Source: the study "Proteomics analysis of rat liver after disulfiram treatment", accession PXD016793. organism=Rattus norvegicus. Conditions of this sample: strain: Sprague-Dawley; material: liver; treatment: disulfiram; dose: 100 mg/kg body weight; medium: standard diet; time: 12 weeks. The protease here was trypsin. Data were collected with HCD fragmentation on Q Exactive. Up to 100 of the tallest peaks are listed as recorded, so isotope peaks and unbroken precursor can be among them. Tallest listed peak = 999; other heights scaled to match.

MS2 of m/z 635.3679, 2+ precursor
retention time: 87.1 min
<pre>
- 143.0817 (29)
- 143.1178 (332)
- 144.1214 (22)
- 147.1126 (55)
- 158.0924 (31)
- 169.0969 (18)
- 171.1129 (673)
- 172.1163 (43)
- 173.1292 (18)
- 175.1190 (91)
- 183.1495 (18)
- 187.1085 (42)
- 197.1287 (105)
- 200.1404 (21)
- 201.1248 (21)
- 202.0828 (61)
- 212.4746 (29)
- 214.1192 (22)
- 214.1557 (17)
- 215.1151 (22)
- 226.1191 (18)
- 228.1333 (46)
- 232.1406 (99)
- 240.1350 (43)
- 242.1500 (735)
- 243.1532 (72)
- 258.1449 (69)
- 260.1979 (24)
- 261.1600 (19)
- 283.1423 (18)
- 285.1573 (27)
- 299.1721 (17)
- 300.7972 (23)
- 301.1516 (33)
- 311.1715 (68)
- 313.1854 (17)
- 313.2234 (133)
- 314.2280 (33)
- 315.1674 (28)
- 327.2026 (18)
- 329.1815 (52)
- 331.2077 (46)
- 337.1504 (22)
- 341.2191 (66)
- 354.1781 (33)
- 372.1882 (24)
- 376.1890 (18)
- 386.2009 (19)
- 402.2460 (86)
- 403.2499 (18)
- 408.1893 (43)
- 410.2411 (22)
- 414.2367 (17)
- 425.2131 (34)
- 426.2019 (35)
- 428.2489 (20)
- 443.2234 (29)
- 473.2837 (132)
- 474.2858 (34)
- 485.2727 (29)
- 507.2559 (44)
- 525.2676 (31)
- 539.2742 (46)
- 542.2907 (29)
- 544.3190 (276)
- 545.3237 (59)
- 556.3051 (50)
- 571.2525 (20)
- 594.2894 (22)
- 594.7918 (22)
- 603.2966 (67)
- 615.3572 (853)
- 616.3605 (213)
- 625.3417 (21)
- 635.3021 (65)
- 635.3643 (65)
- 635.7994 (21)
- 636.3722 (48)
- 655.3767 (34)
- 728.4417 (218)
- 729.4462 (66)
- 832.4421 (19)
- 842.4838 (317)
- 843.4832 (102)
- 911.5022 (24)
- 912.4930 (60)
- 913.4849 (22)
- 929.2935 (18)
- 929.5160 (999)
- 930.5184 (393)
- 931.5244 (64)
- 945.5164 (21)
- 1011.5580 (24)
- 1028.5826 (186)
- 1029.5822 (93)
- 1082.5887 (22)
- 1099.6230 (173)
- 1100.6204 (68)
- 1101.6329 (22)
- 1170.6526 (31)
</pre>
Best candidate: VAAVSNIAAAAVGR, probability 0.99
Modifications: none; Explained intensity: 87%; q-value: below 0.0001; Taxon: Rattus norvegicus; Neutral mass: 1268.721 Da; Order taken from the database: none
Interpreted peaks: 929.5160: y10; 615.3572: y7; 242.1500: b3; 171.1129: b2; 930.5184: y10 iso1; 143.1178: a2; 842.4838: y9; 544.3190: y6; 728.4417: y8; 616.3605: y7 iso1; 1028.5826: y11; 1099.6230: y12; 313.2234: a4; 473.2837: y5; 843.4832: y9 iso1; 232.1406: y2; 1029.5822: y11 iso1; 175.1190: y1; 402.2460: y4; 243.1532: b3 iso1; 258.1449: internal AVS; 1100.6204: y12 iso1; 729.4462: y8 iso1; 341.2191: b4; 635.3643: precursor 2+; 931.5244: y10 iso2; 202.0828: internal SN; 912.4930: y10-NH3; 545.3237: y6 iso1; 329.1815: internal AAVS; 331.2077: y3; 228.1333: internal NI; 240.1350: internal AVS-H2O; 172.1163: b2 iso1; 187.1085: internal VS; 474.2858: y5 iso1; 655.3767: b7; 314.2280: a4 iso1; 301.1516: internal VSN; 158.0924: y1-NH3; 1170.6526: y13; 525.2676: b6-NH3; 143.0817: internal AA; 542.2907: b6; 315.1674: internal SNI; 285.1573: internal AAAA; 372.1882: internal AVSN; 1011.5580: y11-NH3; 911.5022: y10-H2O; 1101.6329: y12 iso2; 144.1214: a2 iso1; 215.1151: y2-NH3; 1082.5887: y12-NH3; 214.1192: internal AAA; 410.2411: b5-H2O; 200.1404: internal NI-CO; 428.2489: b5; 386.2009: internal SNIA; 169.0969: internal VS-H2O; 327.2026: internal IAAA; 283.1423: internal VSN-H2O; 403.2499: y4 iso1; 313.1854: internal AAAV; 214.1557: a3; 299.1721: internal NIA; 414.2367: internal VSNI